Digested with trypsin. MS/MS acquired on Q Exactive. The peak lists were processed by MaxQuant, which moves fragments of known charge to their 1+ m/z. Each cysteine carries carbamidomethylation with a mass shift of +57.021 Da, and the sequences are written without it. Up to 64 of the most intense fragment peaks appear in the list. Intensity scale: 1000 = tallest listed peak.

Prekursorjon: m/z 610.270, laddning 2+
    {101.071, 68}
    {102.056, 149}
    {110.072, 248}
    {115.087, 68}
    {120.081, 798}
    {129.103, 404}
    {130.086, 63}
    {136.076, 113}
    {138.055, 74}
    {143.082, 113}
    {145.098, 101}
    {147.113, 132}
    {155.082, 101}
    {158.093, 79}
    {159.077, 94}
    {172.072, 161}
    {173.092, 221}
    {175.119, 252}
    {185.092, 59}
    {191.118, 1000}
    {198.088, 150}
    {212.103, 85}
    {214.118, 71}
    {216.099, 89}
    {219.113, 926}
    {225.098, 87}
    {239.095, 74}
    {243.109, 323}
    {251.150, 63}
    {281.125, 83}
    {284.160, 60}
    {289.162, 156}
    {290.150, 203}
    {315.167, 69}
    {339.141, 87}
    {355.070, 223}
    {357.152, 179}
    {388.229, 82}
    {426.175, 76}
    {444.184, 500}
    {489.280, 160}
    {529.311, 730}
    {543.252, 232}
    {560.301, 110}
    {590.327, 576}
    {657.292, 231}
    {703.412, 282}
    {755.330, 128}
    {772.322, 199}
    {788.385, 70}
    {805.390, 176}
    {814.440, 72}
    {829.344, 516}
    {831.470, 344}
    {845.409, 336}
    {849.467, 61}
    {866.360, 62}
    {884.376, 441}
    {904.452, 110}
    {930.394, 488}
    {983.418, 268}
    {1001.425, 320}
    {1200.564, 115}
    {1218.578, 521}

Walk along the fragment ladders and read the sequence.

The precursor m/z of 610.270 at charge 2+ translates to a neutral mass of 1218.525 Da.

The y-ion series, read from the C-terminus, with a start of 19.018 (water plus a proton):
y2 243.109: +224.091 = a gap that may be H + S (this step gives no order)
y 357.152: +114.043 = a gap consistent with N, or G + G
y 444.184: +87.032 = S
y 543.252: +99.068 = V
y 657.292: +114.040 = N
y 772.322: +115.030 = D
y 829.344: +57.022 = G
y 930.394: +101.050 = T
y 1001.425: +71.031 = A
What is left from the last y ion to MH+: 218.11 = a gap that may be A + F (this step gives no order)

The b series is read from the N-terminus and starts from a proton (1.007):
b2 219.113: +218.106 = a gap that may be A + F (this step gives no order)
b3 290.150: +71.037 = A

Combined: (218.106 Da)ATGDNVS(114.043 Da)(224.091 Da). These steps give only the mass of each gap.

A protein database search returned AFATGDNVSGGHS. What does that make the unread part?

218.106: AF, 218.106 by calculation
114.043: GG, 114.043 by calculation
224.091: HS, 224.091 by calculation
Calculated mass 1218.527 Da; observed 1218.525 Da.

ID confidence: near certain
Peak labels: [(110.072, "imm(H)"), (120.081, "imm(F)"), (145.098, "internal AT-CO"), (155.082, "internal AT-H2O"), (159.077, "internal TG"), (173.092, "internal AT"), (191.118, "a2"), (214.118, "internal NV"), (219.113, "b2"), (225.098, "y2-H2O"), (243.109, "y2"), (290.150, "b3"), (339.141, "y4-H2O"), (357.152, "y4"), (426.175, "y5-H2O"), (444.184, "y5"), (543.252, "y6"), (657.292, "y7"), (772.322, "y8"), (829.344, "y9"), (930.394, "y10"), (983.418, "y11-H2O"), (1001.425, "y11")]